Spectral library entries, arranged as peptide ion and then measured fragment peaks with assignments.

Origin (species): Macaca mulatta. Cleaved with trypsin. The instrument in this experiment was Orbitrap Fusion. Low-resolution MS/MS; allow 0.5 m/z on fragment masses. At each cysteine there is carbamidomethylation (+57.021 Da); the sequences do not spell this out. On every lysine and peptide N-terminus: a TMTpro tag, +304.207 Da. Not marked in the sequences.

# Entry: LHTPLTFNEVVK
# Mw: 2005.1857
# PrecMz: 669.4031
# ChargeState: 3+
'450.35' '68'; '451.39' '707' "y(1)"; '452.33' '91' "y(1) M+1"; '475.33' '55'; '548.37' '45';
'548.87' '123' "b(7)-H2O++"; '549.42' '136'; '550.44' '999' "y(2)"; '551.34' '130' "y(2) M+1"; '555.42' '77' "b(2)";
'557.80' '51'; '571.45' '182'; '612.38' '50'; '614.85' '208' "b(8)++"; '615.38' '168';
'615.92' '62'; '632.60' '47'; '637.31' '74'; '637.88' '56'; '640.25' '48';
'643.68' '46'; '648.51' '56'; '649.47' '366' "y(3)"; '650.57' '63' "y(3) M+1"; '651.33' '55';
'652.74' '62'; '653.91' '113'; '654.27' '120'; '654.76' '59'; '656.44' '271' "b(3)";
'657.40' '84' "b(3) M+1"; '657.85' '164'; '658.26' '154'; '658.87' '48'; '660.38' '52';
'661.01' '71'; '663.13' '98'; '676.92' '50'; '677.49' '68'; '679.40' '419' "b(9)++";
'679.97' '224'; '680.43' '56'; '680.88' '63'; '687.82' '55'; '693.42' '114';
'693.98' '90'; '694.44' '58'; '695.48' '58'; '696.41' '63'; '699.96' '46';
'701.88' '51'; '705.84' '48'; '706.46' '58'; '711.50' '56'; '713.66' '87';
'714.99' '67'; '715.52' '49'; '717.51' '49'; '718.23' '52'; '719.96' '103';
'720.45' '266'; '720.94' '87'; '722.01' '56'; '722.68' '79'; '724.70' '45';
'725.28' '98'; '725.89' '69'; '726.40' '152' "y(10)++"; '726.90' '58'; '728.44' '157';
'728.95' '947' "b(10)++"; '729.46' '554'; '729.92' '79'; '730.49' '69'; '731.04' '76';
'731.55' '46'; '734.53' '71'; '735.81' '58'; '736.46' '199'; '736.94' '114';
'742.10' '62'; '742.46' '83'; '747.19' '58'; '748.88' '59'; '750.09' '61';
'755.64' '45'; '755.96' '46'; '760.54' '51'; '761.11' '45'; '765.09' '50';
'767.24' '61'; '769.49' '128'; '769.96' '209'; '770.61' '105'; '778.14' '52';
'778.54' '609' "y(4)"; '779.13' '390'; '779.90' '62'; '842.57' '73'; '892.69' '110' "y(5)"
END
Estimated confidence: very high, 99%